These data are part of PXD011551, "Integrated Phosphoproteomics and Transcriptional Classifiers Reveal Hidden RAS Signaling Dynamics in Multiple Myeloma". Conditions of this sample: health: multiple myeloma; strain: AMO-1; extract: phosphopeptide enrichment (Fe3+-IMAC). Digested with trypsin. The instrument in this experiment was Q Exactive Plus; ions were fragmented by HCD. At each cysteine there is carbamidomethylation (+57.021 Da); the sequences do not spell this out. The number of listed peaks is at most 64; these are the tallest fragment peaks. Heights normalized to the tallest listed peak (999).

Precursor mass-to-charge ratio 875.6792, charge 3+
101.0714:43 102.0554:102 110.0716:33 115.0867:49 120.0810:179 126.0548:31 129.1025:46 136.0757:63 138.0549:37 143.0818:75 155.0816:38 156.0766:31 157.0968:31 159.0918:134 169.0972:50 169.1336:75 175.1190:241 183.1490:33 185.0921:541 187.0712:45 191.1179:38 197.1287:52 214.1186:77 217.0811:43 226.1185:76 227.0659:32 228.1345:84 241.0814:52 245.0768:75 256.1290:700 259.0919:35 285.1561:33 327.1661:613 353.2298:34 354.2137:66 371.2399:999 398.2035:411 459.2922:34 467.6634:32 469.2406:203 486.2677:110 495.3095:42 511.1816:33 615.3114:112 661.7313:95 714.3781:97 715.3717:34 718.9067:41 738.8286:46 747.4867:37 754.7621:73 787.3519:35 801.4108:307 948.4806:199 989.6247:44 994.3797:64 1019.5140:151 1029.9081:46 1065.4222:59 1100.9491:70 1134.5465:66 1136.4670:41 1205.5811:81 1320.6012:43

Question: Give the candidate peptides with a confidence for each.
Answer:
1. AAAAAAAGDS[Phospho]DS[Phospho]WDADAFSVEDPVR	99%

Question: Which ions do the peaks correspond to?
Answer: 175.1190 y1+, 371.2399 y3+, 486.2677 y4+, 615.3114 y5+, 714.3781 y6+, 801.4108 y7+, 948.4806 y8+, 1019.5140 y9+, 1134.5465 y10+, 1205.5811 y11+, 1320.6012 y12+, 143.0818 b2+, 214.1186 b3+, 285.1561 b4+, 353.2298 y3-H2O+, 354.2137 y3-NH3+, 469.2406 y4-NH3+, 115.0867 a2+, 169.1336 int(PV-CO), 187.0712 int(DA), 197.1287 int(PV), 217.0811 int(ED-CO), 227.0659 int(ED-H2O), 245.0768 int(ED), 102.0554 Imm-E, 120.0810 Imm-F, 159.0918 Imm-W

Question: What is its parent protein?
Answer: Eukaryotic translation initiation factor 3 subunit J (EIF3J, O75822), residues 2 to 26.

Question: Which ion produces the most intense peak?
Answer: It is y3+ at m/z 371.2399: the last 3 residues (PVR), charge 1+.

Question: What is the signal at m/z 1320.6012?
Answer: mz=1320.6012; ion=y12+; description=the last 12 residues (DADAFSVEDPVR), charge 1+

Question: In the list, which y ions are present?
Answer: y1, y3, y4, y5, y6, y7, y8, y9, y10, y11 and y12.